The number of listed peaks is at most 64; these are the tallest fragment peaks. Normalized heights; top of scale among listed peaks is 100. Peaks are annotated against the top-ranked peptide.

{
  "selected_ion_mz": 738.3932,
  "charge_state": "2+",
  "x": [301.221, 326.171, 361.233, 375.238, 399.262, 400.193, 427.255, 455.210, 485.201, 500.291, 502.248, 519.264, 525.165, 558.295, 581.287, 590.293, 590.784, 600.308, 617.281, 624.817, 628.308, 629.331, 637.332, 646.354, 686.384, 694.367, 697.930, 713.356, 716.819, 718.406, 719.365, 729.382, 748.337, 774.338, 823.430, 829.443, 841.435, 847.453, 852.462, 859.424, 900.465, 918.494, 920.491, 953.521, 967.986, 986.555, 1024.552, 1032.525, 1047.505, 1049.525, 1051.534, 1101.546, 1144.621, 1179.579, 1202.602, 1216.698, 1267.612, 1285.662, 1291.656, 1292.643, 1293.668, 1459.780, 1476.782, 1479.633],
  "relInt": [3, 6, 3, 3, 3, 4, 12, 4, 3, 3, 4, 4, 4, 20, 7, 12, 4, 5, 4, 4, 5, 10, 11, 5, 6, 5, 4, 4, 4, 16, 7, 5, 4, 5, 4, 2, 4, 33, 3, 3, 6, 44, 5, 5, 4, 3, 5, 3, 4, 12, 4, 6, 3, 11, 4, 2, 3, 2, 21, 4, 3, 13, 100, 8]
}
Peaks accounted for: y(7) 918.494, y(6) 847.453, y(10) 1291.656, b(5) 558.295, y(5) 718.406, b(4) 427.255, y(8) 1049.525, y(10)-H2O++ 637.332, b(6) 629.331, y(7)-H2O 900.465, b(9) 1101.546, precursor-H2O++ 729.382, y(11)-NH3++ 694.367, b(10) 1202.602, a(4) 399.262, y(3) 375.238, y(6)-H2O 829.443
Leading candidate: ALLEMAEEK(+86.04)TVR (90%)
Elemental formula: C63H110N16O22S; Calculated monoisotopic mass: 1474.7701 Da; Precursor error: +1.2 ppm; Cleavages seen: 7 of 11; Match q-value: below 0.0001; Protein's organism: Mus musculus; Observed mass: 1474.772 Da; Residues the ladder does not order: A1-L2, L3-E4, E8-K9, V11-R12

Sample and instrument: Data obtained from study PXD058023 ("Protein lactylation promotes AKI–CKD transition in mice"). Origin (species): Mus musculus. Sample details: material: kidney. Cleaved with trypsin. Instrument: timsTOF Pro. Where isotope peaks gave a fragment's charge, it was converted to its singly charged m/z.